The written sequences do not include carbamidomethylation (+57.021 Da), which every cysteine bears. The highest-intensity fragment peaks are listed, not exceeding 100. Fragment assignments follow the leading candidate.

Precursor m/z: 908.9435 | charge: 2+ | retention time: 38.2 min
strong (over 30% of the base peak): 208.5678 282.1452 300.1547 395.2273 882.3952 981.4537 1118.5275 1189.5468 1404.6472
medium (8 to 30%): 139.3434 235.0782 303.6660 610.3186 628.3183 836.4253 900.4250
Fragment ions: 282.15 -> b3-H2O, 300.15 -> b3, 395.23 -> b4-H2O, 610.32 -> b6-H2O, 628.32 -> b6, 836.43 -> b8, 882.40 -> y7, 900.43 -> precursor-NH3++, 981.45 -> y8, 1118.53 -> y9, 1189.55 -> y10, 1404.65 -> y12
Candidate peptides:
1. (fo)-GITINTAHVEYETANR [35%]
Precursor neutral mass: 1815.872 Da

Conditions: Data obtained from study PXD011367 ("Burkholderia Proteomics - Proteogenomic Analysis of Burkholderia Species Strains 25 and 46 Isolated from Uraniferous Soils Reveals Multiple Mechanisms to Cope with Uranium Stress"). organism=Burkholderia sp. H5.7(2011). Experimental condition: strain: SRS-46; genome: SAMN08567954; material: cells; treatment: untreated (no uranium); dose: 0 µM uranium; time: 1 day; medium: 4 M medium with 0.04% yeast extract. Peptides were produced with trypsin as the protease. The data come from Q Exactive.